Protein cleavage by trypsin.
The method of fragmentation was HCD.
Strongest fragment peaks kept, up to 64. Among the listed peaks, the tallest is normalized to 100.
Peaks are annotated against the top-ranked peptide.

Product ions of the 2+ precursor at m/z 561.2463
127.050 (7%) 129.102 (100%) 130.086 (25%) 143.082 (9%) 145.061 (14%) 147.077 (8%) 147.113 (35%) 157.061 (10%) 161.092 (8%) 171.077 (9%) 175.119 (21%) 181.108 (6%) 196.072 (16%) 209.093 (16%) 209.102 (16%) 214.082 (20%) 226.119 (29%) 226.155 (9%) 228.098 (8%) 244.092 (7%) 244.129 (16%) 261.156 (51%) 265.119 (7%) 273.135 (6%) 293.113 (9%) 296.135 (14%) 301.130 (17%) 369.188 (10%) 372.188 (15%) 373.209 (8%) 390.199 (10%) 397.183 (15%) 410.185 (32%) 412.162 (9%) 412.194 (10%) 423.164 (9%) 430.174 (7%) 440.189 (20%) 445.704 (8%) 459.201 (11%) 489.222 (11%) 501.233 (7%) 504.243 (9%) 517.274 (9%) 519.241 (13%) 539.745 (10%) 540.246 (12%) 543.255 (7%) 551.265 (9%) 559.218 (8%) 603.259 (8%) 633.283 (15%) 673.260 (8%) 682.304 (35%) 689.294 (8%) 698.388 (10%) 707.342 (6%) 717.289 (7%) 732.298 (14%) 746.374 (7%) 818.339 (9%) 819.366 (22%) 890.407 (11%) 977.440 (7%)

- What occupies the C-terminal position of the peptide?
  Lysine, K.

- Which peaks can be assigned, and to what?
  147.113 → y1 +K
261.156 → y2 +N
390.199 → y3 +E
519.241 → y4 +E
682.304 → y5 +Y
819.366 → y6 +H
410.185 → y6^2
890.407 → y7 +A
445.704 → y7^2
977.440 → y8 +S
489.222 → y8^2
145.061 → b1 +[Carbamyl]-T
440.189 → b4 +SAH
603.259 → b5 +Y
732.298 → b6 +E
129.102 → y1-H2O
130.086 → y1-NH3
244.129 → y2-NH3
372.188 → y3-H2O
501.233 → y4-H2O
214.082 → b2-H2O
412.194 → a4
181.108 → internal AH-CO
209.102 → internal AH
244.092 → internal EN
265.119 → internal YE-CO
273.135 → internal HY-CO
293.113 → internal YE
296.135 → internal SAH
301.130 → internal HY
412.162 → internal HYE-H2O
430.174 → internal HYE
459.201 → internal SAHY
559.218 → internal HYEE

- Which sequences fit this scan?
  [Carbamyl]-TSAHYEENK (secure)

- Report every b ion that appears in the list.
  b1, b4, b5 and b6.